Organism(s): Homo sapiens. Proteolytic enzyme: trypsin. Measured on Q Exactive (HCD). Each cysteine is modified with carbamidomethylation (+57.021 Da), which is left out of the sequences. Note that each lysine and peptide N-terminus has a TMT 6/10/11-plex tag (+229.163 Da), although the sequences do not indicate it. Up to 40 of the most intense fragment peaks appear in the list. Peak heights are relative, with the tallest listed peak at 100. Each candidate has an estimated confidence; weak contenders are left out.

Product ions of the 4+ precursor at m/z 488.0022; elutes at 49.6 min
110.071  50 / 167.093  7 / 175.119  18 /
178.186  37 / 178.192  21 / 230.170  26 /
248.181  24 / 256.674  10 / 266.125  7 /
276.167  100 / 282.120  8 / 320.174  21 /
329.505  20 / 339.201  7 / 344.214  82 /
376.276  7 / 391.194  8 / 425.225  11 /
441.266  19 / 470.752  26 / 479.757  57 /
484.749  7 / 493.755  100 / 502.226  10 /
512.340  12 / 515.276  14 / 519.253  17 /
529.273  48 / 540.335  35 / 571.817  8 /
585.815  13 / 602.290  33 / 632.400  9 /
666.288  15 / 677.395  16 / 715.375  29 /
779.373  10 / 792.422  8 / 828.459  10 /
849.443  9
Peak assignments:
- y1 +R, 175.119
- y2 +T, 276.167
- y3 +D, 391.194
- y4 +Q, 519.253
- y5 +M(+15.99), 666.288
- y6 +L, 779.373
- b1 +N, 344.214
- b2 +P, 441.266
- b3 +V, 540.335
- b4 +H, 677.395
- b4 2+, 339.201
- b5 +N(+0.98), 792.422
- b6 +G, 849.443
- b6 2+, 425.225
- b7 2+ +H, 493.755
- b7 3+, 329.505
- b8 2+ +A, 529.273
- b9 2+ +L, 585.815
- y4-NH3, 502.226
- y5-CH4SO, 602.290
- y6-CH4SO, 715.375
- y7-CH4SO, 828.459
- b7-H2O 2+, 484.749
- a3, 512.340
- internal GHA, 266.125
- H immonium, 110.071
- tag ion, 230.170
Sequence: NPVHN(+0.98)GHALLM(+15.99)QDTR, secure
Calculated monoisotopic mass: 1947.9788 Da
Precursor error: +0.5 ppm
Bonds covered: 14 of 14
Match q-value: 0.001
Organism: Homo sapiens
Residues the ladder does not order: none